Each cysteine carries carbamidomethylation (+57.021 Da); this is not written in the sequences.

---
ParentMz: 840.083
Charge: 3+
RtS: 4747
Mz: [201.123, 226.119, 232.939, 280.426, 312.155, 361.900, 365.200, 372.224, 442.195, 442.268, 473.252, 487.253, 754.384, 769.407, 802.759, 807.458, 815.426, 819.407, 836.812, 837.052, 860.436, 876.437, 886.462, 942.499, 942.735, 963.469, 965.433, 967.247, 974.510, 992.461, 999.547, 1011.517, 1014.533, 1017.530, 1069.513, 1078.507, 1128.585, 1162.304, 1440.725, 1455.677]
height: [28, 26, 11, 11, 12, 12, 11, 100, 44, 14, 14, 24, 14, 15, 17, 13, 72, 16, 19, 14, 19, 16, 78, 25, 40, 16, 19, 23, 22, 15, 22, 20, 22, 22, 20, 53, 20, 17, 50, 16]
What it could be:
* N[Deamidated]LESSTGFQIPSQELASQIDPQK	50%
* NLESSTGFQ[Deamidated]IPSQELASQIDPQK	40%
Localization is not certain.
Protein's organism: Homo sapiens
Peak identities, taking the likeliest candidate:
* 372.224 = y_3
* 886.462 = y_8
* 815.426 = y_7
* 1078.507 = b_10
* 1440.725 = y_13
* 442.195 = internal-PSQE
* 201.123 = a_2
* 226.119 = internal-PQ
* 487.253 = y_4
* 999.547 = y_9
* 1128.585 = y_10
* 965.433 = b_9

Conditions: Sample source (organism): Homo sapiens. Conditions of this sample: strain: U2OS; treatment: hydroxyurea; time: 24 h; extract: His10-SUMO-2 conjugate purification (denaturing). enzyme=trypsin. Fragmentation was carried out by HCD.